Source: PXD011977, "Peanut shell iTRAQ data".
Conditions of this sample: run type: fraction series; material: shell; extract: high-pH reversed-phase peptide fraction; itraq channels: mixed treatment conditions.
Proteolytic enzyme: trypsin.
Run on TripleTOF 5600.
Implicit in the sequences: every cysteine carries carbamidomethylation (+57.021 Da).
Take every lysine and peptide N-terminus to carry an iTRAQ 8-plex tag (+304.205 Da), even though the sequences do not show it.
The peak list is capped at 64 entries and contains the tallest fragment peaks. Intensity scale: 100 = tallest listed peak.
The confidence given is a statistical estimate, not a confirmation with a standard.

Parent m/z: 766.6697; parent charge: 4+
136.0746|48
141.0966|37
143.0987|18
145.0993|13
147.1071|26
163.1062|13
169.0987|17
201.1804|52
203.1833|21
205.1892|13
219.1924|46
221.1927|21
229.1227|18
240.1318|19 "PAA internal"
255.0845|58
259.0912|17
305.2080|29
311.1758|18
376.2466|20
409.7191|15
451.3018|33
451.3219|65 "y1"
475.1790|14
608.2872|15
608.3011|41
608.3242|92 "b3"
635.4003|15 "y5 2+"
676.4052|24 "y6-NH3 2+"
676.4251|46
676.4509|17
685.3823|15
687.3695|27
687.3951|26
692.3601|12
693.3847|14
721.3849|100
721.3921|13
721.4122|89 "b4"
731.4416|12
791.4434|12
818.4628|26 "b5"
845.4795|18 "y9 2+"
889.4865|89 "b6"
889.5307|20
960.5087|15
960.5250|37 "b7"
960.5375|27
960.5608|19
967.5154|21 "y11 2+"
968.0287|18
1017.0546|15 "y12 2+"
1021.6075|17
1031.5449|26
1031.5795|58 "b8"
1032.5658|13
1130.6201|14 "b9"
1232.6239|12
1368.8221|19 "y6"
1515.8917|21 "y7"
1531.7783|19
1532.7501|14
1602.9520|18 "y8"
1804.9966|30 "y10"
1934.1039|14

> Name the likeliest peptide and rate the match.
{"STDLPAAAVEDSSFVEAWKK": 0.99}

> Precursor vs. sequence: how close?
The calculated m/z is 766.6746, so the error is -6.4 ppm.

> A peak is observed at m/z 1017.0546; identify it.
At m/z 1017.0546 the ion is y12 2+, which denotes the last 12 residues (VEDSSFVEAWKK), charge 2+.